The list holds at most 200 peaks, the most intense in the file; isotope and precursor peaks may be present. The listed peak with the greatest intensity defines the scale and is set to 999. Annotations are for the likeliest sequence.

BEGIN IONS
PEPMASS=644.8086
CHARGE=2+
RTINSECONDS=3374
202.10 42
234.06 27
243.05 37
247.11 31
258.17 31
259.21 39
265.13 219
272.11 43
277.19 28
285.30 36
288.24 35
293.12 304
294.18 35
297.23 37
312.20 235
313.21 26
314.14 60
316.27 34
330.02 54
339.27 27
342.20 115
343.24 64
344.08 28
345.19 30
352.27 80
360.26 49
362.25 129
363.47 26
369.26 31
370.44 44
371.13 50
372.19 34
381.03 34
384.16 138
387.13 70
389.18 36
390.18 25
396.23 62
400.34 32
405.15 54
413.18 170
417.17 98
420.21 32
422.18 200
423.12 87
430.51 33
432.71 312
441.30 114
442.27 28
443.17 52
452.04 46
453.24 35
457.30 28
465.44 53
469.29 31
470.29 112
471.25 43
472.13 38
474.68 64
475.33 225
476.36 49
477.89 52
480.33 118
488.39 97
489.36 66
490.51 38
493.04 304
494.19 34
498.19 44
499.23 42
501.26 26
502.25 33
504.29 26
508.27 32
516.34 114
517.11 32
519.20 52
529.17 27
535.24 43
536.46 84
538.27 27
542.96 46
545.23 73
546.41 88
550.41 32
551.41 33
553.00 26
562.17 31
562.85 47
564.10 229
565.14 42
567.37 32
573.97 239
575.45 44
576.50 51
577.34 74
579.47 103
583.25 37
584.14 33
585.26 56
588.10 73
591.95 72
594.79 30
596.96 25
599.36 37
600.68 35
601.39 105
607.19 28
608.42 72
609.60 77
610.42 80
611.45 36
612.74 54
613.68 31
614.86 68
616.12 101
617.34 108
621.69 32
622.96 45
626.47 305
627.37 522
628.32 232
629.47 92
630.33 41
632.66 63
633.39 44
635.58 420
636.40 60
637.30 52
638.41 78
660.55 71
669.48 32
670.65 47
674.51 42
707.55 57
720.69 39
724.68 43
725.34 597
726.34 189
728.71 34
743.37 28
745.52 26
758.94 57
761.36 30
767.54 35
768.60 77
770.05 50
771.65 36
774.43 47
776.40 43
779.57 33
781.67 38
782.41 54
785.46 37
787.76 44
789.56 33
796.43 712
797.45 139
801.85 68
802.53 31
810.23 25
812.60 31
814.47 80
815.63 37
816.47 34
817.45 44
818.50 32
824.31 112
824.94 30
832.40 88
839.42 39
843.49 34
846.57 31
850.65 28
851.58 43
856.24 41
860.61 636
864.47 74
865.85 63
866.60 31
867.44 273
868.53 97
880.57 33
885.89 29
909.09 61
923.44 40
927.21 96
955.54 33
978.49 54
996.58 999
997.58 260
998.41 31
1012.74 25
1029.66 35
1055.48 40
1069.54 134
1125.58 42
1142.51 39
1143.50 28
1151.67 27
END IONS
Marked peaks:
mz,ion
234.06,y2
362.25,y3
475.33,y4
725.34,y6
796.43,y7
867.44,y8
996.58,y9
293.12,b2
422.18,b3
493.04,b4
564.10,b5
814.47,b7
1055.48,b9
1142.51,b10
978.49,y9-H2O
265.13,a2
635.58,parent-H2O++
476.36,y4 isotope
494.19,b4 isotope
565.14,b5 isotope
726.34,y6 isotope
797.45,y7 isotope
815.63,b7 isotope
868.53,y8 isotope
997.58,y9 isotope
1143.50,b10 isotope
Candidate sequences:
#1 YEEAASYIQSK, 99%
Modified residues: none; Error: +3.4 ppm; Species: Canis lupus; Neutral mass: 1287.603 Da

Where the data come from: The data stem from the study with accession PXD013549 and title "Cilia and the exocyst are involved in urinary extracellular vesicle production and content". The biological material was derived from Canis lupus familiaris. EVs from conditioned medium isolated by differential ultracentrifugation (143,000 x g); reduced, alkylated, trypsin-digested with deoxycholate, Strata-X cleanup; nano-LC C18 5–50% acetonitrile gradient on Orbitrap Elite. Sample conditions: strain: MDCK; material: extracellular vesicles from conditioned medium; medium: MEM with 5% exosome-depleted FBS; extract: ultracentrifugation pellet, tryptic digest. Digestion protease: trypsin. Acquisition was done on LTQ Orbitrap Elite. Fragments were measured at unit resolution, so match them within 0.5 m/z.